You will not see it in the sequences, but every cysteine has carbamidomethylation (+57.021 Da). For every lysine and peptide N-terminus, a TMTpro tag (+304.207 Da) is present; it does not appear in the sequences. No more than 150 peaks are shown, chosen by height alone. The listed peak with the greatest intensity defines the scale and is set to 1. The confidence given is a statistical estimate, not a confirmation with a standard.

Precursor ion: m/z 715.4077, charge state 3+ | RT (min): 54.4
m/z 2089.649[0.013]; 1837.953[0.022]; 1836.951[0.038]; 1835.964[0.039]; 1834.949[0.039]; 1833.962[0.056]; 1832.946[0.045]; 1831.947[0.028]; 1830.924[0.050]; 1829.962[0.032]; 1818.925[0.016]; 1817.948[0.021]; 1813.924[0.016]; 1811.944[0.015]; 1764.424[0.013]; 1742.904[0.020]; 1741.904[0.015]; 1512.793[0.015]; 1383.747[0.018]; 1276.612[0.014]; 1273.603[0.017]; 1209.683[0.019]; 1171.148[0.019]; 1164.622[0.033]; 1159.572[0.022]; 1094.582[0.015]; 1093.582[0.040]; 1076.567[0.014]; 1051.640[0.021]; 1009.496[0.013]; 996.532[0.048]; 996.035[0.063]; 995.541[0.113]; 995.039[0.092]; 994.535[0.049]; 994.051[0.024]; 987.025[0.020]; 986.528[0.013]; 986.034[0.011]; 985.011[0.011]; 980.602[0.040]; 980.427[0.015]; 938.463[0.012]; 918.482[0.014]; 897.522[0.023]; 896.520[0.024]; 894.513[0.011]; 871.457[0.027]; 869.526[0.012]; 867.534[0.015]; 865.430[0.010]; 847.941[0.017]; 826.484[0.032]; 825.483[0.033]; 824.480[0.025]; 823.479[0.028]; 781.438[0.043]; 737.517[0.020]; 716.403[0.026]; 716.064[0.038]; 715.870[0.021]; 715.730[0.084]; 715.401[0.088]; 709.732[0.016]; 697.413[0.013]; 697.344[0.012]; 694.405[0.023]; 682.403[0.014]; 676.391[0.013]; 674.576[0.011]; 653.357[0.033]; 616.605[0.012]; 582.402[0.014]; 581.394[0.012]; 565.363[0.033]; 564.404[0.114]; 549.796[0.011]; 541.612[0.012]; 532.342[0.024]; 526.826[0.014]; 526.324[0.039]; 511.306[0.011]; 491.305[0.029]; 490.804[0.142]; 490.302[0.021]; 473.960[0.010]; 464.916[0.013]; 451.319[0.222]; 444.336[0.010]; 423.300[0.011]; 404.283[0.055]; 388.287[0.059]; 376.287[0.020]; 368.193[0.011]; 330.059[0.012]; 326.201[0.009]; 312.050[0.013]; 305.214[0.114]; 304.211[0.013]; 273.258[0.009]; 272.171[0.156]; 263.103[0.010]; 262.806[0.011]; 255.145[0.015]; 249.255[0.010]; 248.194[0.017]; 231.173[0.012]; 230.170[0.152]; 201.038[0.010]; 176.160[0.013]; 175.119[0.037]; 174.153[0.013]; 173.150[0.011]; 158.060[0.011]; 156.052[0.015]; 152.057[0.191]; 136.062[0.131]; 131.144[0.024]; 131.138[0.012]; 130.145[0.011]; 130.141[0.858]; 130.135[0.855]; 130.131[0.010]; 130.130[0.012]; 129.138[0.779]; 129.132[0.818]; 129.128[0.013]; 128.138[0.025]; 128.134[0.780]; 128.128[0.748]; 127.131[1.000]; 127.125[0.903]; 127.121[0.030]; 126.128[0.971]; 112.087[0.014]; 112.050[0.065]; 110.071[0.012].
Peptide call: KQDAPSQSENK [confident]
PTMs: only the fixed ones
Calculated monoisotopic mass: 2143.2055 Da
Matched intensity: 74%
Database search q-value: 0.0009
Species: Homo sapiens
Explained peaks: reporter ion = 126.128; reporter ion = 127.121; reporter ion = 127.125; reporter ion = 127.131; reporter ion = 128.128; reporter ion = 128.134; reporter ion = 128.138; reporter ion = 129.128; reporter ion = 129.132; reporter ion = 129.138; reporter ion = 130.130; reporter ion = 130.131; reporter ion = 130.135; reporter ion = 130.141; reporter ion = 130.145; reporter ion = 131.138; reporter ion = 131.144; cleaved tag = 305.214; y1 = 451.319; b3 2+ = 490.804; b3 2+ isotope = 491.305; b4 2+ = 526.324; b4 2+ isotope = 526.826; y2 = 565.363; y3-H2O = 676.391; y3 = 694.405; prec-NH3 3+ = 709.732; b1 = 737.517; y4 = 781.438; b3 = 980.602; b4 = 1051.640; y7 = 1093.582; y7 isotope = 1094.582; y8 = 1164.622

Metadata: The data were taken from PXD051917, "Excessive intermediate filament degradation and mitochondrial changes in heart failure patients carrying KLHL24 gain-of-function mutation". Source organism: Homo sapiens. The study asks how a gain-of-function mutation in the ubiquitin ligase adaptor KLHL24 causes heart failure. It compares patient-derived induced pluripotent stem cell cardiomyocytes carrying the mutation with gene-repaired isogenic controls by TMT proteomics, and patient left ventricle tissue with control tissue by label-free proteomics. Proteolysis was carried out with trypsin. These are HCD spectra acquired on Orbitrap Exploris 480.